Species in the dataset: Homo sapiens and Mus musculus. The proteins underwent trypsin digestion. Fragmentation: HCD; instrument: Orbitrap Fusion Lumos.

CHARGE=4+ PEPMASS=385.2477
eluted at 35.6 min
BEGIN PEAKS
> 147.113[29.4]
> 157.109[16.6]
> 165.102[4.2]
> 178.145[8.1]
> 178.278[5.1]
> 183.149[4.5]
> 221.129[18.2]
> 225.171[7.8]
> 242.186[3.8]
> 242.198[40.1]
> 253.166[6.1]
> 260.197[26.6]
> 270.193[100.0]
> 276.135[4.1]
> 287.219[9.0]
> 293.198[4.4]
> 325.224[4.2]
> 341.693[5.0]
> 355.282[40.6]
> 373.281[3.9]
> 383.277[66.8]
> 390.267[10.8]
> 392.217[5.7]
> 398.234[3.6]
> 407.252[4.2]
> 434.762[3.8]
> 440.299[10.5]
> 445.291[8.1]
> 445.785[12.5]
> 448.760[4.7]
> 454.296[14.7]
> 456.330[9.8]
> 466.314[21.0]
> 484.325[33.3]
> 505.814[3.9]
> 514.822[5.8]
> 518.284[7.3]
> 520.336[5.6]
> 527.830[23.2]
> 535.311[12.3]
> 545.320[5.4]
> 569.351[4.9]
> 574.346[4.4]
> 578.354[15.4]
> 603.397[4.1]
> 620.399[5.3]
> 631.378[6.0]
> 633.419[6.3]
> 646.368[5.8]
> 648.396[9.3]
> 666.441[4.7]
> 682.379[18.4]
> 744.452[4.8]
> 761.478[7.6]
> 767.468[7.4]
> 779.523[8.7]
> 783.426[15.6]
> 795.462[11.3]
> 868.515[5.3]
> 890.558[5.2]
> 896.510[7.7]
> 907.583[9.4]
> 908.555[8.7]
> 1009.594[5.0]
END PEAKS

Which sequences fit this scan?
1) RLITFQLRHILK: 0.99

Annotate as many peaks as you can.
147.11  y1
242.19  y2-H2O
242.20  a2
253.17  b2-NH3
260.20  y2
270.19  b2
276.14  int. FQ
355.28  a3
373.28  y3
383.28  b3
390.27  y6^2
407.25  int. LRH
445.79  y7-NH3^2
454.30  y7^2
456.33  a4
466.31  b4-H2O
484.33  b4
505.81  b8-H2O^2
514.82  b8^2
520.34  int. LRHI
527.83  y8^2
535.31  int. QLRH
545.32  int. FQLR
569.35  y9-H2O^2
574.35  b9-H2O^2
578.35  y9^2
631.38  b10-NH3^2
666.44  y5
779.52  y6
890.56  y7-NH3
907.58  y7

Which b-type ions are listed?
b2, b3, b4 and b8.

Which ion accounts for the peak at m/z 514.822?
m/z 514.822 is assigned as b8^2, that is, the first 8 residues (RLITFQLR), charge 2+.

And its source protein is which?
E3 ubiquitin-protein ligase TRIM33 (TRIM33, Q9UPN9, Homo sapiens), residues 433 to 444; number of other genes with the same peptide: 1.